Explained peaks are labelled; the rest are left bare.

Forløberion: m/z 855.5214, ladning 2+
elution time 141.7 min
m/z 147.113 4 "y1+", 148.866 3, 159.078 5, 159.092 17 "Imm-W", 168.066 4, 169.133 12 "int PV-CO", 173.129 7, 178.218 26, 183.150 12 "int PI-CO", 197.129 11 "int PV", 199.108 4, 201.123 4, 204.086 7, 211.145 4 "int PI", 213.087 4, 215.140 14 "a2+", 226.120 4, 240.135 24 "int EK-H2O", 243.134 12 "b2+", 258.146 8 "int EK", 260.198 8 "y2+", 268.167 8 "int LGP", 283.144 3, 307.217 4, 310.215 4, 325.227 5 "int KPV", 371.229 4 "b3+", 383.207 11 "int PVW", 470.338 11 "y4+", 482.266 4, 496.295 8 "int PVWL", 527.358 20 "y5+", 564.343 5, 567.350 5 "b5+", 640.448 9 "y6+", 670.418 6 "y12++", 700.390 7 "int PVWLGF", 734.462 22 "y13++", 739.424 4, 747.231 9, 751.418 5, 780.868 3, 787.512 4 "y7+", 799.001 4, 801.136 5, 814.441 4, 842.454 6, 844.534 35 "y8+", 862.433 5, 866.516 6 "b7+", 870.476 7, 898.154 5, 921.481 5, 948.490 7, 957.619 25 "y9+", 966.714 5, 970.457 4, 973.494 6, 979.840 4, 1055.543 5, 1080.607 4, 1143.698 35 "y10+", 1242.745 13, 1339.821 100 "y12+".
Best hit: IEKPVWLGFLGPIIK (confident)
Modified residues: none
Elemental formula: C86H136N18O18
Monoisotopic mass: 1709.0280 Da
Precursor error: +0.1 ppm
Matched intensity: 69%
Bonds covered: 11 of 14
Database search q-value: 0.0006
Specificity: one end was not made by the enzyme

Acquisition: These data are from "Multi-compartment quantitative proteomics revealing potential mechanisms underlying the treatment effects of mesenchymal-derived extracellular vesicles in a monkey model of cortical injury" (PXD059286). Source organism: Macaca mulatta. Recorded for this sample: material: depleted plasma; health: cortical injury of primary motor cortex; time: 14 days after injury (before second infusion). The enzyme used for digestion was trypsin. The instrument in this experiment was Orbitrap Fusion Lumos; ions were fragmented by HCD.